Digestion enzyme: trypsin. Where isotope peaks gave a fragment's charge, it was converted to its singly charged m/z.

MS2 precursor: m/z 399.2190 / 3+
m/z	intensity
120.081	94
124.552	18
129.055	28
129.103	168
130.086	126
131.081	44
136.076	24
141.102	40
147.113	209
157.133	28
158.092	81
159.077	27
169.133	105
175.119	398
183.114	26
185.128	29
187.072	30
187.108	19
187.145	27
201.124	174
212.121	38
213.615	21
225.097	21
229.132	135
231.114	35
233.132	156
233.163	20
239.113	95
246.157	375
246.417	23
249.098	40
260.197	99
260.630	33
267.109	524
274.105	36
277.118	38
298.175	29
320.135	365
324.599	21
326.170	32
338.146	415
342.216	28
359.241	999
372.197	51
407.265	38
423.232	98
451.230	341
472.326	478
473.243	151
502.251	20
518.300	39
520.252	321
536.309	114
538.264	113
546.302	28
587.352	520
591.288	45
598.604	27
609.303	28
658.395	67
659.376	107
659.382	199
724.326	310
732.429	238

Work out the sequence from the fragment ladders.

The neutral mass calculated from the precursor m/z 399.2190 and charge 3+ is 1194.635 Da.

y series, read from the C-terminus, starting from water plus a proton (19.018):
y1 175.119: +156.101 = R
y2 246.157: +71.038 = A
y3 359.241: +113.084 = L/I
y4 472.326: +113.085 = L/I
y5 587.352: +115.026 = D
y6 658.395: +71.043 = A
Intact peptide (MH+) less the final y ion: 537.25 = unidentified residues

b ladder as read from the N-terminus, with a proton (1.007) as the base:
b2 267.109: +266.102 = possibly E + H (order not shown)
b3 338.146: +71.037 = A
b4 451.230: +113.084 = L/I
b5 538.264: +87.034 = S
b6 609.303: +71.039 = A
b7 724.326: +115.023 = D

From these steps alone: [gap 266.102]ALSADLLAR. Read L as L or I.

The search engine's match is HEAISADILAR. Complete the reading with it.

Gap 266.102 -> HE (266.102)
Total: 1194.636 Da calculated, 1194.635 Da from the precursor.

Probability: 99%
Labelled peaks:
int SA-28	131.08
int AI-28	157.13
y1-17	158.09
int SA	159.08
y1	175.12
int IS-18	183.11
int AI	185.13
int AD	187.07
int IS	201.12
y2-17	229.13
a2	239.11
y2	246.16
b2-18	249.10
b5-18(2+)	260.63
b2	267.11
int SAD	274.11
b3-18	320.14
b3	338.15
y3-17	342.22
y3	359.24
a4	423.23
b4	451.23
y4	472.33
b5-18	520.25
b5	538.26
y5	587.35
b6-18	591.29
b6	609.30
y6	658.40
b7	724.33